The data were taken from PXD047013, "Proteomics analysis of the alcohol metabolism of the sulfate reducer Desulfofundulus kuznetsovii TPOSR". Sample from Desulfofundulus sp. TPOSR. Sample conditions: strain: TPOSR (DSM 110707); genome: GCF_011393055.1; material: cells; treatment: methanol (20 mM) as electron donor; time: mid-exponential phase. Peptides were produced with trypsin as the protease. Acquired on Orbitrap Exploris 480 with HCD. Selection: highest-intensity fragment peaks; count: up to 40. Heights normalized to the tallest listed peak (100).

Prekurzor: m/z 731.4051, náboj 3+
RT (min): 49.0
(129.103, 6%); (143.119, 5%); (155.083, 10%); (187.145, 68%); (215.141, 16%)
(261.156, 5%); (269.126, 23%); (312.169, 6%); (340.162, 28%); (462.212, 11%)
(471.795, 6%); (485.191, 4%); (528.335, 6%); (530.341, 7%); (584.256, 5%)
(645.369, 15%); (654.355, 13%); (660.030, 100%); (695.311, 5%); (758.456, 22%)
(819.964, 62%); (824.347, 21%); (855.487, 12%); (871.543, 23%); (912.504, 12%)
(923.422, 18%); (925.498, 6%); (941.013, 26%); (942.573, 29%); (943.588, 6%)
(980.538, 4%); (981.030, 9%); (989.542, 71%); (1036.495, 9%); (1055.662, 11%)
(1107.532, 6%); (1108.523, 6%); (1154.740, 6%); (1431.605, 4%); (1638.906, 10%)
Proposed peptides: {"TLPGNAPEEEVLALIDRLNK": "very high, 99%"}
Chemical formula: C96H162N26O32; Bonds covered: 13 of 19; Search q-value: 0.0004; From protein: Bifunctional protein FolD (folD, A0A1M6I5N1); Precursor neutral mass: 2191.193 Da; Termini: one end was not made by the enzyme; Residues the ladder does not order: T1-L2, P7-E10, R17-L18, N19-K20
Ions assigned:
(129.103, 6%) <y1-H2O>; (143.119, 5%) <?>; (155.083, 10%) <int. PG>; (187.145, 68%) <a2>; (215.141, 16%) <b2>
(261.156, 5%) <y2>; (269.126, 23%) <int. PGN>; (312.169, 6%) <?>; (340.162, 28%) <int. PGNA>; (462.212, 11%) <?>
(471.795, 6%) <y8^2>; (485.191, 4%) <int. PEEE>; (528.335, 6%) <y9^2>; (530.341, 7%) <y4>; (584.256, 5%) <int. PEEEV>
(645.369, 15%) <y5>; (654.355, 13%) <?>; (660.030, 100%) <y18^3>; (695.311, 5%) <?>; (758.456, 22%) <y6>
(819.964, 62%) <y14^2>; (824.347, 21%) <?>; (855.487, 12%) <y15^2>; (871.543, 23%) <y7>; (912.504, 12%) <y16^2>
(923.422, 18%) <?>; (925.498, 6%) <?>; (941.013, 26%) <y17^2>; (942.573, 29%) <y8>; (943.588, 6%) <?>
(980.538, 4%) <y18-H2O^2>; (981.030, 9%) <y18-NH3^2>; (989.542, 71%) <y18^2>; (1036.495, 9%) <?>; (1055.662, 11%) <y9>
(1107.532, 6%) <?>; (1108.523, 6%) <?>; (1154.740, 6%) <y10>; (1431.605, 4%) <?>; (1638.906, 10%) <y14>